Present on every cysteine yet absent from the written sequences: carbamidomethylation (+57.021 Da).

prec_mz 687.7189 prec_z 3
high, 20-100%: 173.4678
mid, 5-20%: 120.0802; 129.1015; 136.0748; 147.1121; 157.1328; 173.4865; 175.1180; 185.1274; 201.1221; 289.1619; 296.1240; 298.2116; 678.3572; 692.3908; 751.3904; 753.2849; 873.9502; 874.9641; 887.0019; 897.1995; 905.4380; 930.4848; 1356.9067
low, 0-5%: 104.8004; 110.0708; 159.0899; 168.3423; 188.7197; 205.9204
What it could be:
1. ALLFVPRRAPFDLFENR	very likely, 90%
Matched intensity: 30%
Bond coverage: 5 of 16
Protein match: Heat shock protein HSP 90-alpha (HSP90AA1, P07900)
Position in protein: 339-355
Neutral mass: 2060.135 Da
Residues the ladder does not order: A1-L2, F4-D12, L13-E15
Peak identities:
157.13,a2
692.39,b12 2+
185.13,b2
678.36,y5
120.08,immonium F
873.95,y14-NH3 2+
175.12,y1
887.00,b15 2+
298.21,b3
930.48,y15-NH3 2+
289.16,y2

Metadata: Biological source: Homo sapiens. Sample details: material: brain, frontal cortex; hemisphere: left; extract: TiO2 phosphopeptide enrichment. Digestion enzyme: trypsin. Acquired on Orbitrap Fusion with HCD.